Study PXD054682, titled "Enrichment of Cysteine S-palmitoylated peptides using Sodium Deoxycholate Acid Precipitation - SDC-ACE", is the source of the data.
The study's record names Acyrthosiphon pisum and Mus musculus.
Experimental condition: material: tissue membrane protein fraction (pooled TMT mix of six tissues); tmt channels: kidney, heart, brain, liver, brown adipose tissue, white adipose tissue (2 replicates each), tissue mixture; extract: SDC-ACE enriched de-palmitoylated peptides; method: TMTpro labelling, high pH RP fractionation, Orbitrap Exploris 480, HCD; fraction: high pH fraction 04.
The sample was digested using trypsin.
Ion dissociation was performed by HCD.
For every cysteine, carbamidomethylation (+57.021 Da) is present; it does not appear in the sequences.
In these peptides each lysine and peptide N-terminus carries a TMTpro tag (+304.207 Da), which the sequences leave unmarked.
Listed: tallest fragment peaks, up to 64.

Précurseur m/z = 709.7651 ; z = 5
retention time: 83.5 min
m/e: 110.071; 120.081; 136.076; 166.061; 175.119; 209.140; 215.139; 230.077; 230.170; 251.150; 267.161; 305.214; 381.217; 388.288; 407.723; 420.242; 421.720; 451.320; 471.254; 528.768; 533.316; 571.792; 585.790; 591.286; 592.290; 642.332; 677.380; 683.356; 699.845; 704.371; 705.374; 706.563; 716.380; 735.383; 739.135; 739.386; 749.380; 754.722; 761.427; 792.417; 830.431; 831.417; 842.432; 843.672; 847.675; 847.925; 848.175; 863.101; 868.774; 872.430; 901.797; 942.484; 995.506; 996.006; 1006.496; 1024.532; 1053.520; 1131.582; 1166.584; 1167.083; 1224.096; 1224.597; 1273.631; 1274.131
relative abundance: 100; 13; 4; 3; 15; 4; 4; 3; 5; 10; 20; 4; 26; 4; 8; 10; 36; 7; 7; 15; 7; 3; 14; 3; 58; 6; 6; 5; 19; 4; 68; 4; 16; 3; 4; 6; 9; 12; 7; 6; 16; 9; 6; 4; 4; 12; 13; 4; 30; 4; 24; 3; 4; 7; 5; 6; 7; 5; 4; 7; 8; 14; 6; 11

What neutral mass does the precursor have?
Multiplying (m/z − 1.00728) by 5 gives a neutral mass of 3543.789 Da.

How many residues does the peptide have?
Residue count: 25.

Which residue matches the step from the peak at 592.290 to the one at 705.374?
The interval measures 113.084 and matches leucine or isoleucine (L/I), residue mass 113.084.

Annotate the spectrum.
immonium H at 110.071; immonium F at 120.081; y(1) at 175.119; internal DN at 230.077; internal LH at 251.150; y(4)++ at 267.161; whole tag at 305.214; y(6)++ at 381.217; b(1) at 420.242; b(5)++ at 421.720; b(6)++ at 471.254; b(7)++ at 528.768; y(4) at 533.316; b(8)++ at 585.790; b(3) at 592.290; b(9)++ at 642.332; a(4) at 677.380; y(14)+++ at 683.356; b(10)++ at 699.845; b(4) at 705.374; y(15)+++ at 716.380; b(11)++ at 749.380; y(16)+++ at 754.722; y(6) at 761.427; y(17)+++ at 792.417; y(18)+++ at 830.431; b(5) at 842.432; y(19)+++ at 868.774; y(20)+++ at 901.797; y(13)-NH3++ at 942.484; y(8)-NH3 at 1006.496; y(14)++ at 1024.532; y(16)++ at 1131.582

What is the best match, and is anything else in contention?
N(deam)GDLHVDNIDVFCEKGVFDLDTTRR
Assignment confidence: secure
Not ruled out: none

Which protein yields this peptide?
Probable imidazolonepropionase (Amdhd1, Q9DBA8, Mus musculus), residues 221 to 245.

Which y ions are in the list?
y1, y4, y6, y14, y15, y16, y17, y18, y19 and y20.

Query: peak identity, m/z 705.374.
What appears at m/z 705.374 is b(4), namely the first 4 residues (NGDL), charge 1+.